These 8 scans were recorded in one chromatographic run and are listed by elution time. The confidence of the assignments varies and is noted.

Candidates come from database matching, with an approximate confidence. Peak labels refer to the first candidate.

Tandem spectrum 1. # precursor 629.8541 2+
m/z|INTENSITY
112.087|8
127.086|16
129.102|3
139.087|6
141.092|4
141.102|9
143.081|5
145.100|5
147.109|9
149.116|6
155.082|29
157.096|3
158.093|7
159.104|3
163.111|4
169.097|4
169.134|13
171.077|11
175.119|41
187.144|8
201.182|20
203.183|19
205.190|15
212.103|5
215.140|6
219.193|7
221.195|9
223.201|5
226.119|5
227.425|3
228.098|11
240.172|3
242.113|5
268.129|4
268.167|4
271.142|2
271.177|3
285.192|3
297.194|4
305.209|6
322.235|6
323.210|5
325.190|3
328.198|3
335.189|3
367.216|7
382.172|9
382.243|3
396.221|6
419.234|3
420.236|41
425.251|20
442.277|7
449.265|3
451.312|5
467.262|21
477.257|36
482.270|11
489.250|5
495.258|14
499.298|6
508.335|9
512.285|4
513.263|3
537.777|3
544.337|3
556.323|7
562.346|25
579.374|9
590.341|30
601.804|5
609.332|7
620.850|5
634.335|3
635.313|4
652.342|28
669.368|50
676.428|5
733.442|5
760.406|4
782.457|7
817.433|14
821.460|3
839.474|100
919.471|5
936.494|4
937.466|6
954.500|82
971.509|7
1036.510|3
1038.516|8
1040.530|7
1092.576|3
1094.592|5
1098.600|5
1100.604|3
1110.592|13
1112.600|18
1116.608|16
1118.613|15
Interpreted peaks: 175.119 = y1 +R, 442.277 = y4 +PGL, 499.298 = y5 +G, 556.323 = y6 +G, 669.368 = y7 +P(ox), 335.189 = y7 2+, 782.457 = y8 +L, 839.474 = y9 +G, 420.236 = b1 +(itraq8)-D, 477.257 = b2 +G, 590.341 = b3 +L, 760.406 = b5 +P(ox)G, 817.433 = b6 +G, 971.509 = b8 +PG, 158.093 = y1-NH3, 271.177 = y2-NH3, 328.198 = y3-NH3, 425.251 = y4-NH3, 482.270 = y5-NH3, 652.342 = y7-NH3, 449.265 = a2, 562.346 = a3, 620.850 = prec-H2O 2+, 127.086 = GP-CO internal, 143.081 = P(ox)G-CO internal, 155.082 = GP internal, 171.077 = P(ox)G internal, 212.103 = GGP internal, 228.098 = P(ox)GG internal, 268.167 = PGL internal, 382.172 = P(ox)GGPG internal, 495.258 = P(ox)GGPGL internal, 112.087 = imm R-NH3
Peptide candidates:
1. (itraq8)-DGLP(ox)GGPGLR [0.90]
Molecular formula: C47[13C]7H91N16[15N]O17

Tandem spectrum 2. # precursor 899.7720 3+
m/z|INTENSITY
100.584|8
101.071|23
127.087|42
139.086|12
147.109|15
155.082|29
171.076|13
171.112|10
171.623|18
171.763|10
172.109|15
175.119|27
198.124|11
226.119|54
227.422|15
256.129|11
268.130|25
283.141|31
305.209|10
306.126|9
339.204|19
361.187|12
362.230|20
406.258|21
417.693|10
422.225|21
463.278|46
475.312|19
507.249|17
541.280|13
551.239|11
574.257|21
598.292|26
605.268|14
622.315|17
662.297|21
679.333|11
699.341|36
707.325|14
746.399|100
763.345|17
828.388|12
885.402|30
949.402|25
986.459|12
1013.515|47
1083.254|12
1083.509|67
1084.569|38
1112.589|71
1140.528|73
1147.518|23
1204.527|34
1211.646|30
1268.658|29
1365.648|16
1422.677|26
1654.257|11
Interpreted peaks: 175.119 = y1 +R, 361.187 = y3 +GE, 605.268 = y5 +PM(ox), 662.297 = y6 +G, 763.345 = y7 +T, 949.402 = y9 +GE, 1147.518 = y11 +PT, 574.257 = y11 2+, 1204.527 = y12 +G, 406.258 = b1 +(itraq8)-T, 463.278 = b2 +G, 746.399 = b5 +P(ox)P(ox)G, 1013.515 = b8 +PP(ox)G, 1112.589 = b9 +V, 1211.646 = b10 +V, 1268.658 = b11 +G, 598.292 = y6-CH4SO, 699.341 = y7-CH4SO, 828.388 = y8-CH4SO, 885.402 = y9-CH4SO, 986.459 = y10-CH4SO, 1083.509 = y11-CH4SO, 1140.528 = y12-CH4SO, 1365.648 = y14-CH4SO, 256.129 = GPT internal, 268.130 = P(ox)GP internal, 283.141 = GPQ internal, 101.071 = imm Q
Peptide candidates:
1. (itraq8)-TGP(ox)P(ox)GPP(ox)GVVGPQGPTGETGPM(ox)GER [0.45]
2. (itraq8)-TGP(ox)P(ox)GPP(ox)GVVGPQGPTGETGP(ox)MGER [0.30]
The fragments leave the site open.

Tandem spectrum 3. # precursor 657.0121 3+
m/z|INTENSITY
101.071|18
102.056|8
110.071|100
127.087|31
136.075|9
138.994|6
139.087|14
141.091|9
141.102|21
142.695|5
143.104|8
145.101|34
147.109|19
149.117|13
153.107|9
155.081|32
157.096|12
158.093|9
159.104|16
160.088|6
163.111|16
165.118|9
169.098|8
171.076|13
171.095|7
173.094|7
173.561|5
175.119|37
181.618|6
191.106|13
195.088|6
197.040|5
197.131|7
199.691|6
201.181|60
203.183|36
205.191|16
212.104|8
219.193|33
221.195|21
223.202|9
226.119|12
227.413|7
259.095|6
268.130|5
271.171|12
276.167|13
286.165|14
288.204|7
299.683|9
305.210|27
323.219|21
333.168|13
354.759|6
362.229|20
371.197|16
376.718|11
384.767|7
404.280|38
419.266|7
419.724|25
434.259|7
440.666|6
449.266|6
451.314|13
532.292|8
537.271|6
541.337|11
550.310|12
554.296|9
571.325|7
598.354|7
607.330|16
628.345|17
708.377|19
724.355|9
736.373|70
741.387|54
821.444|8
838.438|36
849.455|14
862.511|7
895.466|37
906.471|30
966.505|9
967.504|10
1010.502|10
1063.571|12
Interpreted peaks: 175.119 = y1 +R, 288.204 = y2 +L, 571.325 = y5 +P(ox)P(ox)G, 286.165 = y5 2+, 628.345 = y6 +G, 741.387 = y7 +P(ox), 371.197 = y7 2+, 838.438 = y8 +P, 419.724 = y8 2+, 895.466 = y9 +G, 966.505 = y10 +A, 1063.571 = y11 +P, 362.229 = b1 +(itraq8)-G, 449.266 = b2 +S, 550.310 = b3 +T, 607.330 = b4 +G, 736.373 = b5 +E, 849.455 = b6 +I, 906.471 = b7 +G, 158.093 = y1-NH3, 271.171 = y2-NH3, 554.296 = y5-NH3, 724.355 = y7-NH3, 226.119 = GPA internal, 268.130 = GPP(ox) internal, 102.056 = imm E, 305.210 = whole tag, 967.504 = y10 13C
Peptide candidates:
1. (itraq8)-GSTGEIGPAGPP(ox)GP(ox)P(ox)GLR [0.75]

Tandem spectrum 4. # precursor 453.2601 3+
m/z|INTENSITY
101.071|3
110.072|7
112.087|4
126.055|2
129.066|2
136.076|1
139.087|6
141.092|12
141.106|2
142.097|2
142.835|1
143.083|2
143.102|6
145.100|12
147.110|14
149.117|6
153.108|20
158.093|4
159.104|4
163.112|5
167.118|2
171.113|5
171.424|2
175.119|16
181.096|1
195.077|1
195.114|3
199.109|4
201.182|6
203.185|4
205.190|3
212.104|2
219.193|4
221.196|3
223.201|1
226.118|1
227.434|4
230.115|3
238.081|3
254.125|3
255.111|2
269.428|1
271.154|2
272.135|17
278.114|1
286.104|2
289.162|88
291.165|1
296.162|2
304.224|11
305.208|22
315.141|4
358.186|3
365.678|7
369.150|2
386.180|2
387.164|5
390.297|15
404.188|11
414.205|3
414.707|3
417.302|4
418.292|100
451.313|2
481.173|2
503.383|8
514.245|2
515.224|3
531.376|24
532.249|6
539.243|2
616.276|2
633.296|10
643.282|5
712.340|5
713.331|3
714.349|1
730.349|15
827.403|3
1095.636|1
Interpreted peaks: 175.119 = y1 +R, 289.162 = y2 +N, 404.188 = y3 +N(deam), 532.249 = y4 +Q, 633.296 = y5 +T, 730.349 = y6 +P, 365.678 = y6 2+, 827.403 = y7 +P, 414.205 = y7 2+, 531.376 = b2 +(itraq8)-LL, 158.093 = y1-NH3, 271.154 = y2-H2O, 272.135 = y2-NH3, 386.180 = y3-H2O, 387.164 = y3-NH3, 515.224 = y4-NH3, 712.340 = y6-H2O, 503.383 = a2, 167.118 = PP-CO internal, 171.113 = PT-CO internal, 181.096 = PT-H2O internal, 195.114 = PP internal, 199.109 = PT internal, 212.104 = TQ-H2O internal, 230.115 = TQ internal, 296.162 = PPT internal, 539.243 = PPTQN(deam) internal, 101.071 = imm Q, 112.087 = imm R-NH3
Peptide candidates:
1. (itraq8)-LLPPTQN(deam)NR [0.99]
Molecular formula: C52[13C]7H100N17[15N]O18

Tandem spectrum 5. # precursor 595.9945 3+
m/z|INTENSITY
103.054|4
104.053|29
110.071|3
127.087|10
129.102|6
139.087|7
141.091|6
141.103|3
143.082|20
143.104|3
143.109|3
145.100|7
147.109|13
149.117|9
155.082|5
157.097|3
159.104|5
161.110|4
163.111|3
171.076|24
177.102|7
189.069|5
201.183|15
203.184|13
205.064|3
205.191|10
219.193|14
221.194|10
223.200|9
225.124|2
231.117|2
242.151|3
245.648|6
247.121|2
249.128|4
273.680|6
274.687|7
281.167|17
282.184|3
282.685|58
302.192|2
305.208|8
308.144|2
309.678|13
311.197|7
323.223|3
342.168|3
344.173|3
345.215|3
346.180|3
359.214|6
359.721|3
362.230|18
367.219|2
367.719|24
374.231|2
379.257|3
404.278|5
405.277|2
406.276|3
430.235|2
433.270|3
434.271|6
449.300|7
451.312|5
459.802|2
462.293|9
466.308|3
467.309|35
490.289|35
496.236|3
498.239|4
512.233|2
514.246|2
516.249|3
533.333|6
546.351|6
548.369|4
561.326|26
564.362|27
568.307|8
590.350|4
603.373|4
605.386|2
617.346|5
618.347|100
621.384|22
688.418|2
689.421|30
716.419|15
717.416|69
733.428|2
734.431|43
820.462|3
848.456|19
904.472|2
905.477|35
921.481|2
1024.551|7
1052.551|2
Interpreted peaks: 451.312 = y1 +K(itraq8), 564.362 = y2 +P(ox), 282.685 = y2 2+, 621.384 = y3 +G, 311.197 = y3 2+, 734.431 = y4 +P(ox), 367.719 = y4 2+, 362.230 = b1 +(itraq8)-G, 490.289 = b2 +Q, 561.326 = b3 +A, 618.347 = b4 +G, 717.416 = b5 +V, 848.456 = b6 +M, 905.477 = b7 +G, 1052.551 = b8 +F, 546.351 = y2-H2O, 603.373 = y3-H2O, 716.419 = y4-H2O, 462.293 = a2, 533.333 = a3, 590.350 = a4, 689.421 = a5, 820.462 = a6, 1024.551 = a8, 129.102 = GV-CO internal, 143.082 = P(ox)G-CO internal, 157.097 = GV internal, 171.076 = P(ox)G internal, 189.069 = MG internal, 104.053 = imm M
Peptide candidates:
1. (itraq8)-GQAGVMGFP(ox)GP(ox)K(itraq8) [0.75]

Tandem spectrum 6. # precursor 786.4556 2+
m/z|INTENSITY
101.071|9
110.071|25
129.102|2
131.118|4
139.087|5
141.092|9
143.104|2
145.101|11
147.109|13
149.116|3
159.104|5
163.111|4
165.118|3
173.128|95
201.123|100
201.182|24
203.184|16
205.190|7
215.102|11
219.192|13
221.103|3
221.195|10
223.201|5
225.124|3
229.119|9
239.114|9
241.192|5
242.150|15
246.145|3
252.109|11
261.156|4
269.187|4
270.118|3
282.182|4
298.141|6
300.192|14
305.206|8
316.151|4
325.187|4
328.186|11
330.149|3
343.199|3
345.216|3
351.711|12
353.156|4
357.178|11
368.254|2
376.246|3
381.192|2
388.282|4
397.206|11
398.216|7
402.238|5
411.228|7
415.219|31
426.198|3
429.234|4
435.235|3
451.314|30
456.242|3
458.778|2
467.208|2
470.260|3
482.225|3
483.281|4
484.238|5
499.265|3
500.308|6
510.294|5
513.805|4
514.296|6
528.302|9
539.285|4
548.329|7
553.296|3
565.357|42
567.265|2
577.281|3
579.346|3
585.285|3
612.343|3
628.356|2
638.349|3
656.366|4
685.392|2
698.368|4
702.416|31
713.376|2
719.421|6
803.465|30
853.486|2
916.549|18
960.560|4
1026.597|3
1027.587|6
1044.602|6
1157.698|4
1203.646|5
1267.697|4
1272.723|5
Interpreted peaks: 451.314 = y1 +K(itraq8), 565.357 = y2 +N, 702.416 = y3 +H, 803.465 = y4 +T, 916.549 = y5 +L, 458.778 = y5 2+, 1044.602 = y6 +Q, 1157.698 = y7 +L, 579.346 = y7 2+, 1272.723 = y8 +D, 201.123 = b2 +SL, 300.192 = b3 +V, 415.219 = b4 +D, 528.302 = b5 +L, 656.366 = b6 +Q, 548.329 = y2-NH3, 685.392 = y3-NH3, 1026.597 = y6-H2O, 1027.587 = y6-NH3, 513.805 = y6-H2O 2+, 514.296 = y6-NH3 2+, 628.356 = y8-NH3 2+, 282.182 = b3-H2O, 397.206 = b4-H2O, 510.294 = b5-H2O, 638.349 = b6-H2O, 173.128 = a2, 500.308 = a5, 215.102 = VD internal, 221.103 = TH-H2O internal, 229.119 = DL internal, 239.114 = TH internal, 242.150 = LQ internal, 252.109 = HN internal, 325.187 = QLT-H2O internal, 328.186 = LVD internal, 343.199 = QLT internal, 353.156 = THN internal, 357.178 = DLQ internal, 456.242 = VDLQ internal, 470.260 = DLQL internal, 101.071 = imm Q, 110.071 = imm H
Peptide candidates:
1. SLVDLQLTHNK(itraq8) [0.99]
Molecular formula: C62[13C]7H118N19[15N]O21

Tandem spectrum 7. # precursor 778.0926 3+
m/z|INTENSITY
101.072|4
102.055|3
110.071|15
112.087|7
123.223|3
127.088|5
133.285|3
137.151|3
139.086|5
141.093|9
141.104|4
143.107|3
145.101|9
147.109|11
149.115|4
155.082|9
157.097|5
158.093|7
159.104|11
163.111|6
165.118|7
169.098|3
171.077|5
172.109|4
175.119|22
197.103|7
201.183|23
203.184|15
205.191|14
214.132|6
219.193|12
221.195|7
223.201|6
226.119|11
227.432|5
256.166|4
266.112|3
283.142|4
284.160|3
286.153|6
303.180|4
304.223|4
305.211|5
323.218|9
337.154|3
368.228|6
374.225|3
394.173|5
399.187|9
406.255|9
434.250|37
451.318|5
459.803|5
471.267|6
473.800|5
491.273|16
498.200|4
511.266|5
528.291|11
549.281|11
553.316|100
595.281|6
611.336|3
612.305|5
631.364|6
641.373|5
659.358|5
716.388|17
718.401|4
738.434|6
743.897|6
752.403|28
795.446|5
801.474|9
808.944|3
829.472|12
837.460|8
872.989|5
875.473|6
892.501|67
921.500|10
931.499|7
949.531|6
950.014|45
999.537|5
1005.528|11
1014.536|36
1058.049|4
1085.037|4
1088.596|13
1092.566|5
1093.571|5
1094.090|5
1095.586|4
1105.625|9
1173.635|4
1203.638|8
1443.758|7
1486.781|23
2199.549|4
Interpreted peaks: 175.119 = y1 +R, 303.180 = y3 +GA, 471.267 = y5 +PA, 528.291 = y6 +G, 641.373 = y7 +I, 738.434 = y8 +P, 795.446 = y9 +G, 892.501 = y10 +P, 1105.625 = y12 +GR, 553.316 = y12 2+, 752.403 = y16 2+, 808.944 = y17 2+ +L, 837.460 = y18 2+ +G, 872.989 = y19 2+ +A, 921.500 = y20 2+ +P, 950.014 = y21 2+ +G, 434.250 = b1 +(itraq8)-E, 491.273 = b2 +G, 659.358 = b4 +PA, 716.388 = b5 +G, 829.472 = b6 +L, 999.537 = b8 +P(ox)G, 931.499 = b17 2+, 158.093 = y1-NH3, 286.153 = y3-NH3, 511.266 = y6-NH3, 875.473 = y10-NH3, 1088.596 = y12-NH3, 1203.638 = y13-NH3, 1486.781 = y16-NH3, 743.897 = y16-NH3 2+, 406.255 = a1, 801.474 = a6, 127.088 = GP-CO internal, 155.082 = GP internal, 169.098 = PA internal, 171.077 = P(ox)G internal, 214.132 = GR internal, 226.119 = GPA internal, 283.142 = GPAG internal, 284.160 = GLP(ox) internal, 399.187 = P(ox)GID internal, 102.055 = imm E, 112.087 = imm R-NH3, 305.211 = whole tag
Peptide candidates:
1. (itraq8)-EGPAGLP(ox)GIDGRPGPIGPAGAR [0.75]

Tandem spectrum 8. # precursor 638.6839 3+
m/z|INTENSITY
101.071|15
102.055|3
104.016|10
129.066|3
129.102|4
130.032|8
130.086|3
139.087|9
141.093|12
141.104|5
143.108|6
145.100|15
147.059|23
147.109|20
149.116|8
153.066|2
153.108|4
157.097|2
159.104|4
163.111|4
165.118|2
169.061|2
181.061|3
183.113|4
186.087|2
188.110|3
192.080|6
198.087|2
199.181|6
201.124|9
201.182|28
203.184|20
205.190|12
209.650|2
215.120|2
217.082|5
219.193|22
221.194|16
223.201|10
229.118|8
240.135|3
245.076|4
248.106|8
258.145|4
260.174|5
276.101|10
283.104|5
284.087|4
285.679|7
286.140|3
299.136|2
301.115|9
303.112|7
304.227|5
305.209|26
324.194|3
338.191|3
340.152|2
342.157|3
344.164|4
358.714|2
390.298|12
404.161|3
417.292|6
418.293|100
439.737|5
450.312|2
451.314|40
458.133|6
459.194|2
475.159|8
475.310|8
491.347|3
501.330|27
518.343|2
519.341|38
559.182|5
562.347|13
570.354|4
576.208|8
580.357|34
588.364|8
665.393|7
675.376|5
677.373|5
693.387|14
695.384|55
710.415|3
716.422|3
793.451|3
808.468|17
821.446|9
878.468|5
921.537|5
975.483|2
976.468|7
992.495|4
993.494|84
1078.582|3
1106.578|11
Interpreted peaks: 451.314 = y1 +K(itraq8), 580.357 = y2 +E, 695.384 = y3 +D, 808.468 = y4 +L, 418.293 = b1 +(itraq8)-I, 519.341 = b2 +T, 693.387 = b3 +C(pam), 821.446 = b4 +Q, 878.468 = b5 +G, 993.494 = b6 +D, 1106.578 = b7 +L, 562.347 = y2-H2O, 677.373 = y3-H2O, 501.330 = b2-H2O, 675.376 = b3-H2O, 975.483 = b6-H2O, 976.468 = b6-NH3, 390.298 = a1, 491.347 = a2, 665.393 = a3, 793.451 = a4, 1078.582 = a7, 186.087 = QG internal, 201.124 = DL-CO internal, 217.082 = DE-CO internal, 229.118 = DL internal, 245.076 = DE internal, 248.106 = TC(pam)-CO internal, 276.101 = TC(pam) internal, 286.140 = GDL internal, 301.115 = QGD internal, 303.112 = C(pam)Q internal, 404.161 = TC(pam)Q internal, 475.159 = C(pam)QGD internal, 101.071 = imm Q, 102.055 = imm E, 305.209 = whole tag
Peptide candidates:
1. (itraq8)-ITC(pam)QGDLLDEK(itraq8) [0.90]
Molecular formula: C68[13C]14H140N20[15N]2O27S

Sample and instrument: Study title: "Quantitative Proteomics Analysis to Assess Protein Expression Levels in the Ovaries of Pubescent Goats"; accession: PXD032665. The sample originates from Capra hircus. Recorded for this sample: strain: Anhui white goat; material: ovary; itraq mix: prepubertal and pubertal ovaries. For digestion, trypsin was used. Spectra from Q Exactive HF.